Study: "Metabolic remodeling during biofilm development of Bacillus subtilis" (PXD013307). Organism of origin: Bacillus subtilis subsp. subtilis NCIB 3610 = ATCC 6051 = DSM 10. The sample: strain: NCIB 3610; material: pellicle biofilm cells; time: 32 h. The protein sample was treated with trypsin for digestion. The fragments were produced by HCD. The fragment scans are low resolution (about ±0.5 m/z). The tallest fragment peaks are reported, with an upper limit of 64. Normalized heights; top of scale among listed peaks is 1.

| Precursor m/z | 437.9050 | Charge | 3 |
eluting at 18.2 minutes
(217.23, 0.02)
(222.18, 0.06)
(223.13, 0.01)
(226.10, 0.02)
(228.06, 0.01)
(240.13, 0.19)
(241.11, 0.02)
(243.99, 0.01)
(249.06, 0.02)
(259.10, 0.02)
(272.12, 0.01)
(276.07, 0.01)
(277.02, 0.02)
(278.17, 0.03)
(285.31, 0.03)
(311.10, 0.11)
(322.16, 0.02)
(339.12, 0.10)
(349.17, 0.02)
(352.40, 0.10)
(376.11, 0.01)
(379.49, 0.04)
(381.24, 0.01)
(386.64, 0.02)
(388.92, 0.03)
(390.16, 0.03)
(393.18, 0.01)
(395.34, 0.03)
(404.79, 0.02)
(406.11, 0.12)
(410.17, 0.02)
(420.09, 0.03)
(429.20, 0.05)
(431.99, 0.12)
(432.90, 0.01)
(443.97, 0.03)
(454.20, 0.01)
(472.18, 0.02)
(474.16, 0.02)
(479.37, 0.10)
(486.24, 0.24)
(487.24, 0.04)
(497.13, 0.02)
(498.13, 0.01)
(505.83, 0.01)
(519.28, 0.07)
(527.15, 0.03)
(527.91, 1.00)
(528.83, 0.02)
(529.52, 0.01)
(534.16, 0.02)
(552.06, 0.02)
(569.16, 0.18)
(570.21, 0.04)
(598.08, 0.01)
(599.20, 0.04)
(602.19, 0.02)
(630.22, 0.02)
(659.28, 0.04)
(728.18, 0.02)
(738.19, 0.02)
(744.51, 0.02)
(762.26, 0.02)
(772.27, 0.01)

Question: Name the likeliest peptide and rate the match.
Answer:
- EKPAERDPLTR	high

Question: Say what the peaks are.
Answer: 486.24 [y4] | 379.49 [y6^2+] | 443.97 [y7^2+] | 479.37 [y8^2+] | 527.91 [y9^2+] | 352.40 [y9^3+] | 278.17 [b5^2+] | 569.16 [b10^2+] | 240.13 [b2-18] | 431.99 [p-18^3+] | 487.24 [y4 iso1]

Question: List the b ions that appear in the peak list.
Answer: b5 and b10.

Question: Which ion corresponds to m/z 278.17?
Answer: You are looking at b5^2+ at m/z 278.17, which corresponds to the first 5 residues (EKPAE), charge 2+.

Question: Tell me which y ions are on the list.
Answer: y4, y6, y7, y8 and y9.

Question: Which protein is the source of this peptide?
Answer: Glutamate synthase [NADPH] small chain (gltB, O34399), residues 13 to 23.